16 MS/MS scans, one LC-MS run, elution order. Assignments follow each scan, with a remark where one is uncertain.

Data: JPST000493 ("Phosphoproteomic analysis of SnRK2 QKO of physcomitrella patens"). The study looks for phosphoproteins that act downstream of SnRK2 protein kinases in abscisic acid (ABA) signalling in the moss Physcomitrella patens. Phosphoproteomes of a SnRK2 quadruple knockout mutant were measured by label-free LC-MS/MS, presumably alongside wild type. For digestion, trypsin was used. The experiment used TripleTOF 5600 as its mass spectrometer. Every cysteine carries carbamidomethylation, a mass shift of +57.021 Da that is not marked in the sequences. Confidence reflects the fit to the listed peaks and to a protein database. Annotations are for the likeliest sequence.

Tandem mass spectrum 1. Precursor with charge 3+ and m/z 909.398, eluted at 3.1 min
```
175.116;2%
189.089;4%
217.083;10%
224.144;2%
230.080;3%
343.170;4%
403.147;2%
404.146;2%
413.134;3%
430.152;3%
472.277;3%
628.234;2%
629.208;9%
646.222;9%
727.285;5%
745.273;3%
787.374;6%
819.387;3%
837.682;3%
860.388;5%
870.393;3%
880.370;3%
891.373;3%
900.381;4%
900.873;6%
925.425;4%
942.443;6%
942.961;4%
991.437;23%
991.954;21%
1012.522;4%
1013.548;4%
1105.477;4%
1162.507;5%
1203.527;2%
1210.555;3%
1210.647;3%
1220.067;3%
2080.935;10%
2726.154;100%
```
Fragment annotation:
2726.154 → p
991.437 → y17++
217.083 → b2
2080.935 → y18
629.208 → b6-NH3
646.222 → b6
942.443 → y17-H3PO4++
727.285 → b7-H2O
1162.507 → y20++
189.089 → a2
925.425 → y16-H2O++
1105.477 → y19++
430.152 → int(EADN)
819.387 → y14++
403.147 → b4
175.116 → y1
Sequence: SEADNEVNETTEVES[Phospho]PKGEEISPR (favoured, 80%)

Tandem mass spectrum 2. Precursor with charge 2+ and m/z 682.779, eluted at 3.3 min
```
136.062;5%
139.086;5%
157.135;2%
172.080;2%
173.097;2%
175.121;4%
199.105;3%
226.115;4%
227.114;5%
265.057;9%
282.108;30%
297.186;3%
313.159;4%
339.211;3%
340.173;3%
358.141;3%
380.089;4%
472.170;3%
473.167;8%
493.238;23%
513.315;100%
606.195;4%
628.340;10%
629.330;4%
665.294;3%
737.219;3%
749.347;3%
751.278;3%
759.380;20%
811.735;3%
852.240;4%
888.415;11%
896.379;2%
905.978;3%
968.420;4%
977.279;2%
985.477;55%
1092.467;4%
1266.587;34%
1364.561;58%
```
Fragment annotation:
513.315 → y4
985.477 → y8
282.108 → b3-H3PO4
493.238 → y8++
759.380 → y6
888.415 → y7
628.340 → y5
265.057 → b2
473.167 → int(DPEM)
175.121 → y1
380.089 → b3
852.240 → b7
1092.467 → b10-H3PO4
358.141 → int(PEM)
737.219 → b6
Sequence: S[Phospho]PDPEMDPQLR (secure, 99%)
Share of listed intensity explained: 63%

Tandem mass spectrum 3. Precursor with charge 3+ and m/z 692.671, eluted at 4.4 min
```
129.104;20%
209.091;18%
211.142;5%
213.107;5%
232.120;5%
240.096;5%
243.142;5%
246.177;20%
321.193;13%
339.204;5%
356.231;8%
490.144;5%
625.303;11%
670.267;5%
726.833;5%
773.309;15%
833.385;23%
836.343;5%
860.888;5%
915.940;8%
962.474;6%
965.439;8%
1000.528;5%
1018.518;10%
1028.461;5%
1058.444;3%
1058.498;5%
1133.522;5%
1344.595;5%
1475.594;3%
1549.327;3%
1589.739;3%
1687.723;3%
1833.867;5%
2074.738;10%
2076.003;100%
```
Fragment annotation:
833.385 → y7
246.177 → y2
1018.518 → y9
356.231 → b3
965.439 → b17++
1833.867 → y16
243.142 → b2
339.204 → b3-NH3
860.888 → y15++
1058.498 → b9
1133.522 → y10
Sequence: NKLEQCVADGKLDDEDVK (probable, 90%)
Share of listed intensity explained: 27%

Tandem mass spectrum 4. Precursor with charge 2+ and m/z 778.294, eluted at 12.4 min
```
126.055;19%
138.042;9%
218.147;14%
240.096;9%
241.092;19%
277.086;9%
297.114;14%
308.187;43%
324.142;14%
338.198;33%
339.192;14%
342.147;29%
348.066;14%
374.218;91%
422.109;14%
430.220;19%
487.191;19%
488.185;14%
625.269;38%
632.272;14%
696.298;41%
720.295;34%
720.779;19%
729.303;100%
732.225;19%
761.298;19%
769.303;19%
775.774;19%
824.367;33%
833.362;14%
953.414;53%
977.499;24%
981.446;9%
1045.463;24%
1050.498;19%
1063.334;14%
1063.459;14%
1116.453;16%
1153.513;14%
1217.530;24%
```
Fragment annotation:
729.303 → p-H3PO4++
953.414 → y8
696.298 → y6
625.269 → y5
824.367 → y7
342.147 → b4-H3PO4
1217.530 → y10
769.303 → p-H2O++
241.092 → b3-H3PO4
732.225 → b6
1116.453 → y9
218.147 → y2
422.109 → b4-H2O
277.086 → int(M[Oxidation]E)
Sequence: S[Phospho]GNTYEQAMM[Oxidation]EAK (favoured, 70%) / S[Phospho]GNTYEQAM[Oxidation]MEAK (outside chance, 25%)
The site of the modification is ambiguous.

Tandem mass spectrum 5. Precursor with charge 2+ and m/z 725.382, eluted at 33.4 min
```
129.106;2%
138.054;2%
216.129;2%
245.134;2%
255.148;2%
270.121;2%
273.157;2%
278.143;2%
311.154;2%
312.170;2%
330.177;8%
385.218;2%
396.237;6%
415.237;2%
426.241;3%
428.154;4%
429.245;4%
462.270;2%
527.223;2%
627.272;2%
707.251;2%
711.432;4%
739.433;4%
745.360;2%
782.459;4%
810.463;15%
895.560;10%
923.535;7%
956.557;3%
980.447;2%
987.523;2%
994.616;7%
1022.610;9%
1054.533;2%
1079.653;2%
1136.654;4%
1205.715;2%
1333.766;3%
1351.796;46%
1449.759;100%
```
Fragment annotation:
1449.759 → p
810.463 → b8
1022.610 → b10
330.177 → y4-H3PO4
994.616 → a10
923.535 → b9
396.237 → b4
711.432 → a7
739.433 → b7
429.245 → y5-H3PO4
428.154 → y4
1136.654 → b12
956.557 → y10-H3PO4
273.157 → y3-H3PO4
462.270 → b9++
527.223 → y5
1079.653 → b11
1054.533 → y10
415.237 → int(PFVA)
Sequence: APARPFVAIVGGS[Phospho]K (secure, 99%)
Share of listed intensity explained: 65%

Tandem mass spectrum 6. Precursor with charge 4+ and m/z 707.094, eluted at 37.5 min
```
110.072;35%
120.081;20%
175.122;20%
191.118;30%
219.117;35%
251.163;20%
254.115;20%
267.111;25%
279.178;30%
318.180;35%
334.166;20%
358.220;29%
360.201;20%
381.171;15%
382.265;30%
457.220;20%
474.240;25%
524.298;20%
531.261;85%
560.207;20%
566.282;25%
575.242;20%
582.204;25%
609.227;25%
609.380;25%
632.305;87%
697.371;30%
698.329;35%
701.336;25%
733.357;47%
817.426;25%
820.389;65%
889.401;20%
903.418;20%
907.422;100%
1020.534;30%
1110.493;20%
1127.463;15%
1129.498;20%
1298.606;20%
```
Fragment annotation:
907.422 → y10
632.305 → y7
531.261 → y6
820.389 → y9
733.357 → y8
698.329 → b20+++
110.072 → imm. H
219.117 → b2
318.180 → b3
191.118 → a2
697.371 → b6
474.240 → y5
566.282 → y12-H2O++
1129.498 → y23++
120.081 → imm. F
175.122 → y1
360.201 → y4
457.220 → y5-NH3
889.401 → y10-H2O
903.418 → b17++
Sequence: AFVIHEAEDDLGKGGHELSSTTGNAGGR (probable, 90%)
Share of listed intensity explained: 63%

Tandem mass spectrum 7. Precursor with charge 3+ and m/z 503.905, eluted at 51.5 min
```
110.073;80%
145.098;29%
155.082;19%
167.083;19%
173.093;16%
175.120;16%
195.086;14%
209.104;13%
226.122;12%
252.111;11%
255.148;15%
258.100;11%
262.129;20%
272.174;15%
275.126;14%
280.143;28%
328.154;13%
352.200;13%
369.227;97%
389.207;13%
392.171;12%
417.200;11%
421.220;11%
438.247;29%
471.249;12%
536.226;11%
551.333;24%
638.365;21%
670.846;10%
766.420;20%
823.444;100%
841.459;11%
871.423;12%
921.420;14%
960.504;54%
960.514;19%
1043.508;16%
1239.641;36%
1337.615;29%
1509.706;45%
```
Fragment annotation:
823.444 → y9-H3PO4
369.227 → y3
110.073 → imm. H
960.504 → y10-H3PO4
1509.706 → p
1239.641 → y13-H3PO4
1337.615 → y13
145.098 → a2
438.247 → y4-H3PO4
280.143 → int(AAH)
551.333 → y5-H3PO4
638.365 → y6-H3PO4
766.420 → y8-H3PO4
155.082 → b2-H2O
175.120 → y1
173.093 → b2
1043.508 → b12-H3PO4
272.174 → y2
255.148 → y2-NH3
921.420 → y9
275.126 → int(HH)
209.104 → int(AH)
352.200 → y3-NH3
471.249 → p-H3PO4+++
226.122 → b3-H2O
417.200 → int(AAHH)
536.226 → y4
252.111 → int(HGG)
670.846 → y14-H3PO4++
Sequence: ATAAHHGGASLS[Phospho]PPR (secure, 99%)
Share of listed intensity explained: 84%

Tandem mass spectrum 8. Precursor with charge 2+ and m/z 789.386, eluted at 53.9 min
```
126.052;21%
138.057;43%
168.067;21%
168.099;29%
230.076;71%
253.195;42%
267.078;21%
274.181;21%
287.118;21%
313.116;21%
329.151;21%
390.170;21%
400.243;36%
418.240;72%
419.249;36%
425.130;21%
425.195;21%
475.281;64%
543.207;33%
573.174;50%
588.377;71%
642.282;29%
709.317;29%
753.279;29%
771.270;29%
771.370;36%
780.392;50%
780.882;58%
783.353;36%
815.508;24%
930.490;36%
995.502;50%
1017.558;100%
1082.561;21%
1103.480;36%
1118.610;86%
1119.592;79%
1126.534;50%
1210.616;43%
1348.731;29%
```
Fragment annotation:
1017.558 → y9
1118.610 → y10
230.076 → b2
588.377 → y5
475.281 → y4
780.882 → p-NH3++
780.392 → p-H2O++
1103.480 → b10
543.207 → b5-H2O
815.508 → y7
313.116 → b3-H2O
Sequence: NDTETSDNILSQLK (probable, 90%)
Share of listed intensity explained: 38%

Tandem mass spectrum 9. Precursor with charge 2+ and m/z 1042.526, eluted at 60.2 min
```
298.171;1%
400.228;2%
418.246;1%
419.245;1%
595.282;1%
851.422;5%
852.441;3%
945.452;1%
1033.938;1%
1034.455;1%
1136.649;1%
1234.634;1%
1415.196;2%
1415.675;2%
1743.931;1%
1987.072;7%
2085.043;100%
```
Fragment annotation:
851.422 → b8
595.282 → y5
Sequence: RNLPGTPDPEAEVIALS[Phospho]PK (uncertain, 60%)

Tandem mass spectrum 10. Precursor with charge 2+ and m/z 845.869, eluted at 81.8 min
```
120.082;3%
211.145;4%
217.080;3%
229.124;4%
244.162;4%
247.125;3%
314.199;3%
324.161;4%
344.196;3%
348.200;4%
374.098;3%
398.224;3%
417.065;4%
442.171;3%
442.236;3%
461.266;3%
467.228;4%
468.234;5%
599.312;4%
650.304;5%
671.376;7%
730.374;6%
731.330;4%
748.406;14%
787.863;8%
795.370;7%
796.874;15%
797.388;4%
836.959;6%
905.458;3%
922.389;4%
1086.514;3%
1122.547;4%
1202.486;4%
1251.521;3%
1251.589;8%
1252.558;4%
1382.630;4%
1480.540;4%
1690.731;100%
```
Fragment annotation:
1690.731 → p
796.874 → p-H3PO4++
1251.589 → y11-H3PO4
671.376 → y6-H3PO4
1382.630 → y12-H3PO4
211.145 → b2
922.389 → b8
1202.486 → y10
120.082 → imm. F
Sequence: LPMFGCTDSS[Phospho]QVLR (uncertain, 45%) / LPMFGCTDS[Phospho]SQVLR (uncertain, 40%)
The site of the modification is ambiguous.

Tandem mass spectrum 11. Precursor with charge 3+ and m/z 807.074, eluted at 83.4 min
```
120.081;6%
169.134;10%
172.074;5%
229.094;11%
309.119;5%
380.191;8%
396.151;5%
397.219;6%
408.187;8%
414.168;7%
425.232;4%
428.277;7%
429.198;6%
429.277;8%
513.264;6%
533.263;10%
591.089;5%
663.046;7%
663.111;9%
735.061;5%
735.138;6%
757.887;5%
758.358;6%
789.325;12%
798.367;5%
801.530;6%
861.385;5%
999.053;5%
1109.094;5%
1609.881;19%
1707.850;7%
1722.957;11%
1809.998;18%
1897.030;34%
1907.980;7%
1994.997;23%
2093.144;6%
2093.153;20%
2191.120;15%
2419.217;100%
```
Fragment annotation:
2419.217 → p
1897.030 → y18-H3PO4
1994.997 → y18
1609.881 → y15-H3PO4
1809.998 → y17-H3PO4
2191.120 → y20
229.094 → b3
1722.957 → y16-H3PO4
408.187 → b5-NH3
1907.980 → y17
1707.850 → y15
428.277 → y3
2093.144 → y20-H3PO4
172.074 → b2
309.119 → b4-NH3
Sequence: NGGPVSSLSSLSLNGNVLQS[Phospho]PRR (favoured, 70%) / NGGPVSSLSSLS[Phospho]LNGNVLQSPRR (outside chance, 10%) / NGGPVSSLSS[Phospho]LSLNGNVLQSPRR (outside chance, 5%)
The site of the modification is ambiguous.

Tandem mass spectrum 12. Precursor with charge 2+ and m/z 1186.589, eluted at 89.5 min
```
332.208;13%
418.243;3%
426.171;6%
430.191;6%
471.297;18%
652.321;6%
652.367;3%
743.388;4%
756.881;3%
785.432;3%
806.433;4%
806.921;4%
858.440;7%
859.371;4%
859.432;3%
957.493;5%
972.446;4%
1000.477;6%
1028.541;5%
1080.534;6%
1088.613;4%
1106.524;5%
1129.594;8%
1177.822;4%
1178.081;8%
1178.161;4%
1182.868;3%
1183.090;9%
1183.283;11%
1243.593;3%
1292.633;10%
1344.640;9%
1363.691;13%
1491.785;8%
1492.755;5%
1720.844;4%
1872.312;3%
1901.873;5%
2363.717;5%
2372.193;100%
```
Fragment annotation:
471.297 → y4
1363.691 → y13
1292.633 → y12
1344.640 → b11
1129.594 → y11
1178.081 → p-NH3++
858.440 → y8
1080.534 → b9
426.171 → b3
957.493 → y9
1028.541 → y10
1901.873 → b17
1720.844 → y16
1243.593 → b10
Sequence: FDYILTQQAYTAVDNGTPINK (probable, 90%)
Share of listed intensity explained: 32%

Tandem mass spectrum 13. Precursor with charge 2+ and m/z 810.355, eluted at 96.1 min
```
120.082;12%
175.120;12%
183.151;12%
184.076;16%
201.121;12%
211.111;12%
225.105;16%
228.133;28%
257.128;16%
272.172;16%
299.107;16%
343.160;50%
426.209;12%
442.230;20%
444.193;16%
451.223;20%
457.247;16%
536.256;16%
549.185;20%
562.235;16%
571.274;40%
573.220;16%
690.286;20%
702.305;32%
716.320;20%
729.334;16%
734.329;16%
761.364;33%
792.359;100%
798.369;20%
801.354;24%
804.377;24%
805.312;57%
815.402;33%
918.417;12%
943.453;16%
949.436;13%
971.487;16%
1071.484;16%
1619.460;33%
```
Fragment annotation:
805.312 → y6
343.160 → b3
571.274 → b5
761.364 → p-H3PO4++
815.402 → b7
702.305 → b6
228.133 → b2
801.354 → p-H2O++
798.369 → b7-NH3
442.230 → b4
451.223 → y4-H3PO4
549.185 → y4
943.453 → b8
201.121 → y2-H2O
211.111 → b2-NH3
Sequence: NLDVEMIQQS[Phospho]YTV (uncertain, 40%) / NLDVEMIQQSYT[Phospho]V (outside chance, 30%) / NLDVEMIQQSY[Phospho]TV (outside chance, 25%)
The site of the modification is ambiguous.

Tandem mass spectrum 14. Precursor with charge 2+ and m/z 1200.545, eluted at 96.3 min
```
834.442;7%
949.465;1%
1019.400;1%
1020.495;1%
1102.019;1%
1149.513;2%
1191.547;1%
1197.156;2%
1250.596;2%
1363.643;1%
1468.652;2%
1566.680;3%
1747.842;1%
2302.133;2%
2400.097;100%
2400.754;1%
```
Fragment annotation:
2400.097 → p
834.442 → y7
1566.680 → b15
1250.596 → y11
1468.652 → b15-H3PO4
1019.400 → b10-H2O
1020.495 → y9
949.465 → y8
1191.547 → p-H2O++
1747.842 → y16
Sequence: TPGTES[Phospho]PTSVITEADPNFSIEK (outside chance, 30%) / T[Phospho]PGTESPTSVITEADPNFSIEK (outside chance, 15%) / TPGTESPTS[Phospho]VITEADPNFSIEK (outside chance, 10%)
The site of the modification is ambiguous.

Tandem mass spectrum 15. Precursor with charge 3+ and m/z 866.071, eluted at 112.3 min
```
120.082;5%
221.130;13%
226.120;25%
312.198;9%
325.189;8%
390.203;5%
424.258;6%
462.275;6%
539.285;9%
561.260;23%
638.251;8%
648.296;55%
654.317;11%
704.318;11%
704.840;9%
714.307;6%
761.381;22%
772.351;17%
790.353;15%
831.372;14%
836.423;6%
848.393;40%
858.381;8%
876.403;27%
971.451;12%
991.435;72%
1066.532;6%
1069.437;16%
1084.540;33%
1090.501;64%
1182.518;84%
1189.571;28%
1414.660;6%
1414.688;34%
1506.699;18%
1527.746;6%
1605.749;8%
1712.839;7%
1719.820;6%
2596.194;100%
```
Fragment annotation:
2596.194 → p
1182.518 → b11
991.435 → y9
1090.501 → y10
648.296 → y6
1414.688 → y13
1084.540 → b11-H3PO4
1189.571 → y11
876.403 → y8
226.120 → int(PQ)
561.260 → y5
761.381 → y7
1506.699 → b14
1069.437 → b10
221.130 → a2
971.451 → b10-H3PO4
704.318 → b13++
539.285 → int(PQVVD)
325.189 → int(PQV)
1605.749 → b15
858.381 → b9-H3PO4
1527.746 → y14
424.258 → int(PQVV)
120.082 → imm. F
390.203 → y3
Sequence: TFS[Phospho]TSSAHGILPQVVDDISGNNEK (outside chance, 25%) / T[Phospho]FSTSSAHGILPQVVDDISGNNEK (outside chance, 25%) / TFSTS[Phospho]SAHGILPQVVDDISGNNEK (outside chance, 15%) / TFST[Phospho]SSAHGILPQVVDDISGNNEK (outside chance, 15%)
The site of the modification is ambiguous.

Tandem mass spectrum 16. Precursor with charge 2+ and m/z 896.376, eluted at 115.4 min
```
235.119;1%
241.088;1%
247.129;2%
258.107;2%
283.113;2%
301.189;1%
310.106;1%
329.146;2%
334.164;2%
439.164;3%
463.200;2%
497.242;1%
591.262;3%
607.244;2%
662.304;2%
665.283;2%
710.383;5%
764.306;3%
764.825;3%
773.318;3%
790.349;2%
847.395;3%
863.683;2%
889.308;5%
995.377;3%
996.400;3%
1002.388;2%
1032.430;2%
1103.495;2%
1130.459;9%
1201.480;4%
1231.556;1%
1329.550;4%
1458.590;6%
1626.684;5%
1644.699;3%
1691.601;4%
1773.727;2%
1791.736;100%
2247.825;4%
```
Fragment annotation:
1791.736 → p
1130.459 → b10
1458.590 → b13
1626.684 → b15-H2O
889.308 → b8
1201.480 → b11
1329.550 → b12
773.318 → b14++
1644.699 → b15
764.306 → b14-H2O++
847.395 → p-H3PO4++
591.262 → y5
1002.388 → b9
1103.495 → b11-H3PO4
329.146 → int(AQE)
662.304 → y6
790.349 → y7
247.129 → y2
334.164 → y3
665.283 → b12++
463.200 → y4
1231.556 → b12-H3PO4
Sequence: S[Phospho]PHPSTSDLQAQESVE (uncertain, 45%) / SPHPS[Phospho]TSDLQAQESVE (outside chance, 25%) / SPHPSTS[Phospho]DLQAQESVE (outside chance, 15%) / SPHPST[Phospho]SDLQAQESVE (outside chance, 10%)
The site of the modification is ambiguous.